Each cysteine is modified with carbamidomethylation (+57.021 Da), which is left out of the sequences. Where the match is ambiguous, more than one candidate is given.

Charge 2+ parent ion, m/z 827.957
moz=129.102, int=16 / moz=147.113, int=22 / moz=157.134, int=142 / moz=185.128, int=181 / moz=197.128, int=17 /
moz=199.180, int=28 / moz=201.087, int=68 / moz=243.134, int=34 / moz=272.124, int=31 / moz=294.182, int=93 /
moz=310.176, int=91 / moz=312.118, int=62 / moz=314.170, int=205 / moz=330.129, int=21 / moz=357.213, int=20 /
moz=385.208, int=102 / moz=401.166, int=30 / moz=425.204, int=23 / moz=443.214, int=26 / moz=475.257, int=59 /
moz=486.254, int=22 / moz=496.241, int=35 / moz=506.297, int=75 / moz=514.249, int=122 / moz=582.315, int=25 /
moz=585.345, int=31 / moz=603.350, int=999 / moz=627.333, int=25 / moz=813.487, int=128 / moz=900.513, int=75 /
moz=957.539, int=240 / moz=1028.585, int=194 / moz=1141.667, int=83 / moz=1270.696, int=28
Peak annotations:
y1-H2O	129.102
y1	147.113
a2	157.134
b2	185.128
PV internal	197.128
EA internal	201.087
LE internal	243.134
PPV internal	294.182
y2	310.176
EAE-H2O internal	312.118
b3	314.170
EAE internal	330.129
a4	357.213
b4	385.208
LEAE internal	443.214
a5	486.254
b5-H2O	496.241
y4	506.297
b5	514.249
y5	603.350
b6	627.333
y7	813.487
y8	900.513
y9	957.539
y10	1028.585
y11	1141.667
y12	1270.696
Proposed peptide: ALEAELAGSPIPPVYK
P(correct): 99%
Elemental formula: C77H123N17O23 | Intensity explained: 93% | Bonds covered: 12 of 15 | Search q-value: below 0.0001 | From protein: D-xylose 1-dehydrogenase (xylB, B8H1Z0) | Residues: 50-65 | Protein's organism: Caulobacter vibrioides

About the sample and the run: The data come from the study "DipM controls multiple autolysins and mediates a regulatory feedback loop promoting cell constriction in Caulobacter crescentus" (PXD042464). The material is from Caulobacter vibrioides. The study maps protein interaction partners of the cell-division regulator DipM and its autolysin targets in Caulobacter crescentus by crosslinking co-immunoprecipitation and mass spectrometry. These runs belong to the SdpA-FLAG bait experiment, in which the FLAG-tagged lytic transglycosylase SdpA is compared with an untagged SdpA control strain. Formaldehyde-crosslinked cells grown in M2G with xylose were lysed (French press, Triton X-100), anti-FLAG magnetic bead pull-down, on-bead trypsin digestion, C18 cleanup, LC-MS/MS on Q Exactive Plus. Sample conditions: strain: NA1000 derivative; material: cells; extract: anti-FLAG co-immunoprecipitation after formaldehyde crosslinking. The digesting enzyme was trypsin. MS2 spectra: HCD, acquired on Q Exactive Plus.